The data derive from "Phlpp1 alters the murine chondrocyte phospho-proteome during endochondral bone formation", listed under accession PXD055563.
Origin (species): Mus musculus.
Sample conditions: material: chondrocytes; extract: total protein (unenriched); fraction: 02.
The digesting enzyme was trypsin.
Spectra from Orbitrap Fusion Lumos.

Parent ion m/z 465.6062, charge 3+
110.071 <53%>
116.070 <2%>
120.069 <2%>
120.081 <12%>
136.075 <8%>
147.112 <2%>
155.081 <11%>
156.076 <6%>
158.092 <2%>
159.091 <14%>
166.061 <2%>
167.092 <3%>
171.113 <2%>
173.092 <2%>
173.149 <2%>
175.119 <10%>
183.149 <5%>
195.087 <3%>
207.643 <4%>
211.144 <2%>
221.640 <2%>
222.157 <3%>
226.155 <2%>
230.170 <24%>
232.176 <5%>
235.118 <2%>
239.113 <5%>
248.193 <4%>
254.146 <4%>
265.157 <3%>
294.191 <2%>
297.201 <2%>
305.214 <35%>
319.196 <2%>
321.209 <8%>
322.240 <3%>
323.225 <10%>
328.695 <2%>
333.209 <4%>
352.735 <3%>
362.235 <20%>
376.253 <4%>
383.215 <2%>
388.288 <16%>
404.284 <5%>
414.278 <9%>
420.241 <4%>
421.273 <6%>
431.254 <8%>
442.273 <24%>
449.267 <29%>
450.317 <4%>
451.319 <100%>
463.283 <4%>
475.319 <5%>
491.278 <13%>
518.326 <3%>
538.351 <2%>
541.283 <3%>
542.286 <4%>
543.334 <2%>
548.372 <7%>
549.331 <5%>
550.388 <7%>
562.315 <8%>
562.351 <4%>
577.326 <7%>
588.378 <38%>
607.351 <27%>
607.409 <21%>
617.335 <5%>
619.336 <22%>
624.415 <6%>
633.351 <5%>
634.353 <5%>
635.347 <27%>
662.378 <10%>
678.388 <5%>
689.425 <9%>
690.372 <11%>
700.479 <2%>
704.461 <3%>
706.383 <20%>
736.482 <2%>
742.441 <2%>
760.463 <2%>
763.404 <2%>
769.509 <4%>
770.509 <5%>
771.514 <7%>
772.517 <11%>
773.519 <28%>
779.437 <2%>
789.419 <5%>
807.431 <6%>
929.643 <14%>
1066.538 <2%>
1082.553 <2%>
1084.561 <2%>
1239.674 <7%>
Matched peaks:
451.319 → y1 +K(tmtpro)
588.378 → y2 +H
689.425 → y3 +T
760.463 → y4 +A
362.235 → b1 +(tmtpro)-G
449.267 → b2 +S
635.347 → b3 +W
706.383 → b4 +A
807.431 → b5 +T
431.254 → b2-H2O
617.335 → b3-H2O
789.419 → b5-H2O
421.273 → a2
607.351 → a3
678.388 → a4
779.437 → a5
155.081 → AT-H2O internal
173.092 → AT internal
239.113 → TH internal
110.071 → imm. H
159.091 → imm. W
305.214 → cleaved tag
Putative peptide: (tmtpro)-GSWATHK(tmtpro)
Match probability: 99%
Other contenders: none
Mods: a TMTpro tag on the N-terminus and a TMTpro tag on K7 | Precursor error: +0.3 ppm | Bonds covered: 6 of 6 | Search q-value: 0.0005 | Protein: Methionine aminopeptidase 1 (Metap1, Q8BP48) | Residues: 43-49 | Organism: Mus musculus | Neutral mass: 1393.797 Da | Order not fixed by the main ion series: none
Looks chimeric with: (tmtpro)-GEAGAPGVK(tmtpro) (3+), giving b2 491.278, y2 550.388, b3 562.315, y3 607.409, b4 619.336, b5 690.372, y4 704.461